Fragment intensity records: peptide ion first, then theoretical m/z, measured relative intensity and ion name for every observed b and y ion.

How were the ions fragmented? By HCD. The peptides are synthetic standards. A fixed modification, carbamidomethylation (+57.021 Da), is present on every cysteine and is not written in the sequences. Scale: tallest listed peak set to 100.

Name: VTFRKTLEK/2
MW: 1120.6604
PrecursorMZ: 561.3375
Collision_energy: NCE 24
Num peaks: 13
147.1128 47 y1+
201.1234 14 b2+
276.1554 23 y2+
389.2395 9 y3+
461.2794 9 y7++
488.2847 67 b8++
490.2871 10 y4+
511.8033 28 y8++
632.3879 8 b5+
733.4355 11 b6+
846.5196 32 b7+
921.5516 9 y7+
975.5622 100 b8+

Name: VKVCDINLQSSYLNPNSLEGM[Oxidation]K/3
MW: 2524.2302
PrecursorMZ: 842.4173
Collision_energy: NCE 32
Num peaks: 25
147.1128 14 y1+
228.1707 12 b2+
294.1482 6 y2+
351.1697 24 y3+
415.2155 9 b7++
446.2157 34 y8++
471.7575 14 b8++
480.2122 19 y4+
487.2697 6 b4+
503.2371 6 y9++
535.7868 10 b9++
579.3028 9 b10++
593.2963 10 y5+
602.2966 12 b5+
680.3284 17 y6+
715.3807 23 b6+
794.3713 16 y7+
829.4236 42 b7+
891.4241 100 y8+
942.5077 39 b8+
1005.4670 42 y9+
1070.5663 14 b9+
1118.5510 17 y10+
1244.6304 12 b11+
1281.6144 5 y11+

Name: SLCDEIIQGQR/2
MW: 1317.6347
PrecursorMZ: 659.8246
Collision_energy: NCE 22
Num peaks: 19
175.1190 9 y1+
201.1234 16 b2+
303.1775 4 y2+
360.1990 49 y3+
361.1540 16 b3+
476.1810 8 b4+
488.2576 52 y4+
559.7666 100 y9++
601.3416 58 y5+
605.2236 19 b5+
616.3086 5 y10++
714.4257 27 y6+
718.3076 26 b6+
831.3917 15 b7+
843.4683 14 y7+
958.4952 34 y8+
1016.4717 2 b9+
1118.5259 27 y9+
1144.5303 4 b10+

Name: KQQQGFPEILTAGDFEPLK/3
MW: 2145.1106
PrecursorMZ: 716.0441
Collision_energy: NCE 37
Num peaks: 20
147.1128 24 y1+
257.1608 5 b2+
260.1969 12 y2+
357.2496 100 y3+
359.1876 5 b6++
407.7140 2 b7++
486.2922 7 y4+
513.2780 2 b4+
570.2994 8 b5+
633.3607 25 y5+
717.3679 43 b6+
748.3876 6 y6+
805.4091 46 y7+
876.4462 34 y8+
943.4632 60 b8+
977.4938 41 y9+
1056.5472 24 b9+
1090.5779 15 y10+
1169.6313 2 b10+
1203.6620 2 y11+

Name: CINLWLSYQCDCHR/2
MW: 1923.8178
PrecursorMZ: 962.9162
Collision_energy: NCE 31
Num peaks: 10
175.1190 16 y1+
274.1220 36 b2+
388.1649 80 b3+
472.2085 32 y3+
501.2490 58 b4+
747.2661 11 y5+
1038.3881 34 y7+
1125.4200 98 y8+
1238.5042 100 y9+
1424.5834 50 y10+

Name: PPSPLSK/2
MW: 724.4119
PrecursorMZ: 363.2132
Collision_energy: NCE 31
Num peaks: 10
147.1128 28 y1+
195.1128 6 b2+
234.1448 20 y2+
282.1448 11 b3+
314.6869 29 y6++
444.2816 84 y4+
492.2816 13 b5+
531.3137 24 y5+
579.3137 7 b6+
628.3665 100 y6+

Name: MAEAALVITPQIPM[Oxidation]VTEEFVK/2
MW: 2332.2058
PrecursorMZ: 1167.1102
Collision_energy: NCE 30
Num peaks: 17
203.0849 6 b2+
332.1275 19 b3+
393.2496 5 y3+
403.1646 23 b4+
474.2017 51 b5+
522.2922 8 y4+
587.2858 100 b6+
686.3542 70 b7+
717.3708 7 y12++
752.3825 20 y6+
799.4382 17 b8+
900.4859 5 b9+
1095.5391 84 y9+
1208.6232 6 y10+
1433.7345 92 y12+
1534.7821 36 y13+
1647.8662 25 y14+